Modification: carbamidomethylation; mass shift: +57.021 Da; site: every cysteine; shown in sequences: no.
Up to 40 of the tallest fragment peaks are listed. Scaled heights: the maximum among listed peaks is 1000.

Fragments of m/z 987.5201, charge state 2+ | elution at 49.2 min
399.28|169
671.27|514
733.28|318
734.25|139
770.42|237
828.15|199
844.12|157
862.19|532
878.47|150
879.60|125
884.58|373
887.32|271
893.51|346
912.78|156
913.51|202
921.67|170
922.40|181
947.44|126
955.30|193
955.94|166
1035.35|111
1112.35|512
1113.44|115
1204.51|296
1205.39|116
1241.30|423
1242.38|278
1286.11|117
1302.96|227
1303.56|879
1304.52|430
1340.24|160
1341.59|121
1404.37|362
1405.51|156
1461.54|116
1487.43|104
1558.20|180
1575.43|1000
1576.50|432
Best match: SISKAM(+15.99)VEN(+0.98)GGLVTGNPLGI
Probability correct: 90%
Formula: C84H144N22O30S
Theoretical neutral mass: 1973.0139 Da
Error: +5.9 ppm
Share of listed intensity explained: 76%
Cleavages seen: 10 of 19
Stretches of unproven order: S1-I2, S3-A5, M6-V7, N9-L12, P17-L18, G19-I20
Matched peaks:
mz,ion
1575.43,b16
1303.56,b13
862.19,b8
671.27,y7
1112.35,y12
1576.50,b16 M+1
1304.52,b13 M+1
1241.30,y13
1404.37,b14
893.51,b18^2
733.28,b7
1204.51,b12
1242.38,y13 M+1
887.32,y18^2
770.42,y8
922.40,y10-18 or b19^2
399.28,y4
844.12,y17^2 or b8-18
1405.51,b14 M+1
878.47,y18-18^2
734.25,b7 M+1
1461.54,b15
1205.39,b12 M+1
1113.44,y12 M+1
1487.43,y15

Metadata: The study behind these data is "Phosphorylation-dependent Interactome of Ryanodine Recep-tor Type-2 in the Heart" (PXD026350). Organism(s): Mus musculus. Conditions of this sample: material: heart ventricle lysate. Cleaved with trypsin. Tandem mass spectra were obtained on LTQ Orbitrap Discovery by means of CID fragmentation. Fragment tolerance: 0.5 m/z.